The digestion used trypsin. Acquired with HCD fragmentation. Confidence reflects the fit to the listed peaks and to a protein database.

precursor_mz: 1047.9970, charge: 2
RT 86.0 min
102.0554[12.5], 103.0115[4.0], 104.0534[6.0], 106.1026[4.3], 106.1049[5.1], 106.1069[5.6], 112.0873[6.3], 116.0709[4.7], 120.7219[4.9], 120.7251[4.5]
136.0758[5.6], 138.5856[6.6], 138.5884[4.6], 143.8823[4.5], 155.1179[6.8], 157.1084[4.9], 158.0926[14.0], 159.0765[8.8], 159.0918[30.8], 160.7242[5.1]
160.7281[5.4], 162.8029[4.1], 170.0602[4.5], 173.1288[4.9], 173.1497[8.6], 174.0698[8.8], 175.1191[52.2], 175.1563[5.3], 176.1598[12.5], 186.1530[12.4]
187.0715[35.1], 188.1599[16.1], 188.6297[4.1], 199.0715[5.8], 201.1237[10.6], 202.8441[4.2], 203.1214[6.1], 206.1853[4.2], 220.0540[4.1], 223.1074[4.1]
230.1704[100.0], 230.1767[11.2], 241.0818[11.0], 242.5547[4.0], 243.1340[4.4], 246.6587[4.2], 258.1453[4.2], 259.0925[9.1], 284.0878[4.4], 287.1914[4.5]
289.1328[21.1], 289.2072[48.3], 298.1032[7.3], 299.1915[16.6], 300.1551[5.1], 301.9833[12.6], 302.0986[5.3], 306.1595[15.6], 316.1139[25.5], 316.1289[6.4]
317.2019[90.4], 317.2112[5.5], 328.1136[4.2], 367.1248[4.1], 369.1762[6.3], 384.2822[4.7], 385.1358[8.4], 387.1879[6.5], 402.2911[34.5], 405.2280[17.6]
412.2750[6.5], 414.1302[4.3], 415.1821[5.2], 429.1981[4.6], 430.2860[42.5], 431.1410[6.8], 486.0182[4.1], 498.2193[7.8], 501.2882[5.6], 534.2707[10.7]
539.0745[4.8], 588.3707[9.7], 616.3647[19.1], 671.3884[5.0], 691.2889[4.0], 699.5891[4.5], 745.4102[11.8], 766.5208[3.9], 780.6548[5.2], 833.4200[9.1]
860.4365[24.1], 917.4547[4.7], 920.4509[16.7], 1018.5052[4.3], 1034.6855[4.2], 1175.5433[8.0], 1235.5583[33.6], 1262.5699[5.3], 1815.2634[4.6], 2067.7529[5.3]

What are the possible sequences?
  [TMT6plex]-SIWEDGEESLGEEVMR	0.99

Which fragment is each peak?
- 175.1191: y1
- 306.1595: y2
- 405.2280: y3
- 534.2707: y4
- 833.4200: y7
- 920.4509: y8
- 1235.5583: y11
- 317.2019: b1
- 430.2860: b2
- 616.3647: b3
- 745.4102: b4
- 860.4365: b5
- 917.4547: b6
- 1175.5433: b8
- 1262.5699: b9
- 157.1084: y1-H2O
- 158.0926: y1-NH3
- 289.1328: y2-NH3
- 412.2750: b2-H2O
- 289.2072: a1
- 402.2911: a2
- 588.3707: a3
- 159.0765: internal GE-CO
- 173.1288: internal SL-CO
- 187.0715: internal GE
- 201.1237: internal SL
- 241.0818: internal EE-H2O
- 258.1453: internal SLG
- 259.0925: internal EE
- 284.0878: internal EDG-H2O
- 298.1032: internal GEE-H2O
- 300.1551: internal LGE
- 302.0986: internal EDG
- 316.1139: internal GEE
- 316.1289: internal WE
- 387.1879: internal ESLG
- 415.1821: internal GEEV
- 429.1981: internal LGEE
- 431.1410: internal EDGE
- 102.0554: immonium E
- 104.0534: immonium M
- 112.0873: immonium R-NH3
- 159.0918: immonium W
- 230.1704: whole tag

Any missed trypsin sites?
No missed cleavages.